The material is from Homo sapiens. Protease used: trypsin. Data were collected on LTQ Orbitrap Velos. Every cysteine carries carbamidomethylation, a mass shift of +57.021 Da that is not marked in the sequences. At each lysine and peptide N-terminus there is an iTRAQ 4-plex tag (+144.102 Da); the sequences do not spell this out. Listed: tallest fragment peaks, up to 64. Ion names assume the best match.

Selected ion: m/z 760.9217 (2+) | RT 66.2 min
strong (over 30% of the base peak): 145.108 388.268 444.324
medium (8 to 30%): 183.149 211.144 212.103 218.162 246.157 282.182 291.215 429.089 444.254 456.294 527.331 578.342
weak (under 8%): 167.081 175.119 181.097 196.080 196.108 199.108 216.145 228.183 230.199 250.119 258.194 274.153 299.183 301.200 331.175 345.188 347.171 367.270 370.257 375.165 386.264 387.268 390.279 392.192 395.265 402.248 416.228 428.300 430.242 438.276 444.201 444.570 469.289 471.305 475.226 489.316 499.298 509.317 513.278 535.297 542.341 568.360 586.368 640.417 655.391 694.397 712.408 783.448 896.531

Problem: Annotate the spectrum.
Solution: 145.108 [intact tag], 181.097 [int PT-18], 183.149 [int PL-28], 199.108 [int PT], 211.144 [int PL], 218.162 [a1], 246.157 [b1], 282.182 [int PLA], 291.215 [y1], 370.257 [y2-18], 388.268 [y2], 395.265 [int PLAL], 428.300 [a3], 456.294 [b3], 471.305 [y3-18], 489.316 [y3], 509.317 [b4-18], 527.331 [b4], 568.360 [y4-18], 586.368 [y4], 640.417 [b5], 655.391 [y5-98], 712.408 [y6-98], 783.448 [y7-98], 896.531 [y8-98]

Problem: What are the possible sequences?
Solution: TPLALAGS(+79.97)PTPK (99%)

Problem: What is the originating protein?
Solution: Protein Wiz (WIZ, O95785), residues 989 to 1000.

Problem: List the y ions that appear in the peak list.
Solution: y1, y2, y3 and y4.

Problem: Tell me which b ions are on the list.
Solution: b1, b3, b4 and b5.